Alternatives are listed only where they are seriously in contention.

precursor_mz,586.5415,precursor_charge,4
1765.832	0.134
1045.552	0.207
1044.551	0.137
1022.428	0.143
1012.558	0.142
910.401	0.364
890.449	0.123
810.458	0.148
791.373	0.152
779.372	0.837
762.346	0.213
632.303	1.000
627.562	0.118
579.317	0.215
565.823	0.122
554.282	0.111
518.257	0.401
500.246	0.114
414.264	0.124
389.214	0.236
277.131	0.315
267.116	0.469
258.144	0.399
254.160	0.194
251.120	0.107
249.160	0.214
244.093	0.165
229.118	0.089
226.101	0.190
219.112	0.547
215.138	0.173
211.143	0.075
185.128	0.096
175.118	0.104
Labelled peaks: 389.214 -> y3, 518.257 -> y4, 632.303 -> y5, 779.372 -> y6, 910.401 -> y7, 254.160 -> b2, 810.458 -> b7, 1044.551 -> b9, 579.317 -> b10(2+), 258.144 -> y2-NH3, 500.246 -> y4-H2O, 251.120 -> y4-NH3(2+), 762.346 -> y6-NH3, 1022.428 -> y8-NH3, 244.093 -> int(NE)
Candidates, best first:
1. RPGKEIEAYIFEMFNENQK, near certain
Molecular formula: C105H159N27O32S | Calculated mass: 2342.1365 Da | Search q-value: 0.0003 | Measured neutral mass: 2342.137 Da | Order taken from the database: R1-P2, G3-E7, A8-Y9, F11-E12, N17-K19

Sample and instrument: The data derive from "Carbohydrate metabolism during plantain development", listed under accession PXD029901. Taxon: Musa AAB Group. Recorded for this sample: material: fruit pulp; extract: phenol extraction, ammonium acetate precipitation, tryptic digest. Protein cleavage by trypsin. Recorded on Q Exactive.